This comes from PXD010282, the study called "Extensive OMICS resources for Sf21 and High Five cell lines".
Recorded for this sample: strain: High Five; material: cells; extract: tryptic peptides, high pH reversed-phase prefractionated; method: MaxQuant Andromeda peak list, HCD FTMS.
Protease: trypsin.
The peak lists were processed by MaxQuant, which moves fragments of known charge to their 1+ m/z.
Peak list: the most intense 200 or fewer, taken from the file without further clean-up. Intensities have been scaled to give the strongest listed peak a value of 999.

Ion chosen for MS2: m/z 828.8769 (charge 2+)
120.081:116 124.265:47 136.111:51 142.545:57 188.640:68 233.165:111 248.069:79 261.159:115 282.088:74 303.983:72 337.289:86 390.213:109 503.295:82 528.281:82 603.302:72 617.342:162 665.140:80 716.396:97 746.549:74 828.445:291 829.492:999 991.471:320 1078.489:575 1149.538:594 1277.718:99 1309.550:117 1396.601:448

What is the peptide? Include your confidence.
LFSC(cam)ASC(cam)DVNLTNR
Confidence: 0.99

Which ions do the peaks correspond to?
120.081 → immonium F
233.165 → a2
248.069 → internal SC(cam)
261.159 → b2
390.213 → y3
503.295 → y4
617.342 → y5
716.396 → y6
991.471 → y8
1078.489 → y9
1149.538 → y10
1309.550 → y11
1396.601 → y12

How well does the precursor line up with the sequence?
The calculated value is m/z 828.8771, and the resulting error is -0.2 ppm.

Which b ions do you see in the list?
b2.